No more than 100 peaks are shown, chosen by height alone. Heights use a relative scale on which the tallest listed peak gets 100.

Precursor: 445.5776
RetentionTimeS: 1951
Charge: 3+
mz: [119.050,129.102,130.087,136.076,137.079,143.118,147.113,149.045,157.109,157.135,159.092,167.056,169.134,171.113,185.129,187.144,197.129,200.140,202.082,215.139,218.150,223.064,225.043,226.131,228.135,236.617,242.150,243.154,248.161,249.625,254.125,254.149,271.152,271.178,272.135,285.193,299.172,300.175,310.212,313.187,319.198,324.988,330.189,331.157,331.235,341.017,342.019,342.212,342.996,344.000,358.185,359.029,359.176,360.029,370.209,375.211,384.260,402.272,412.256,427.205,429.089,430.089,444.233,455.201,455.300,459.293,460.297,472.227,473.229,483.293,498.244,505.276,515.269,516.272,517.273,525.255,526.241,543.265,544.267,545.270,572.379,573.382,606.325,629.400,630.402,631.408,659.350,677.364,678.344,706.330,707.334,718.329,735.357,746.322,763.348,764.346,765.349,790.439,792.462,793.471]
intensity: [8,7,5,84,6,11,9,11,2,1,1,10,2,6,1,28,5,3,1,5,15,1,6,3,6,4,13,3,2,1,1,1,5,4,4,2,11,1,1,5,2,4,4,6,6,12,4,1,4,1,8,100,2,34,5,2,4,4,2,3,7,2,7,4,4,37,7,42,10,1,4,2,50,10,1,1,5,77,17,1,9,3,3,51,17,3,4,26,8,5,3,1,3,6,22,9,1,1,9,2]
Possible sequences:
1. RNSNAYGIGALAK (0.99)
Modified residues: none
Monoisotopic mass: 1333.7102 Da
Error: +0.5 ppm
Explained intensity: 66%
Cleavages seen: 11 of 12
Protein: Protein FAM131B (FAM131B, Q86XD5)
Position in protein: 45-57
Organism: Homo sapiens
Matched peaks: y1-H2O at 129.10, y1-NH3 at 130.09, Imm-Y at 136.08, Imm-Y 13C at 137.08, internal GI-CO at 143.12, y1 at 147.11, internal AL-CO at 157.14, internal GI at 171.11, internal AL at 185.13, y2-H2O at 200.14, internal NS at 202.08, y2 at 218.15, internal GIG at 228.14, b4++ at 236.62, internal IGA at 242.15, internal IGA 13C at 243.15, b2-NH3 at 254.13, b2 at 271.15, b5++ at 272.14, internal GIGA at 299.17, internal GIGA 13C at 300.18, internal GALA at 313.19, a3 at 330.19, y3 at 331.24, b3 at 358.19, y4-H2O at 384.26, y4 at 402.27, a4 at 444.23, b4-NH3 at 455.20, y5 at 459.29, y5 13C at 460.30, b4 at 472.23, b4 13C at 473.23, a5 at 515.27, a5 13C at 516.27, a5 13C2 at 517.27, b5-H2O at 525.26, b5-NH3 at 526.24, b5 at 543.27, b5 13C at 544.27, b5 13C2 at 545.27, y6 at 572.38, y6 13C at 573.38, y7 at 629.40, y7 13C at 630.40, y7 13C2 at 631.41, b6 at 706.33, b6 13C at 707.33, a7 at 735.36, b7-NH3 at 746.32, b7 at 763.35, b7 13C at 764.35, b7 13C2 at 765.35, y8 at 792.46, y8 13C at 793.47

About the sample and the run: Species sampled: Homo sapiens. The protease used was trypsin. Fragmentation by HCD.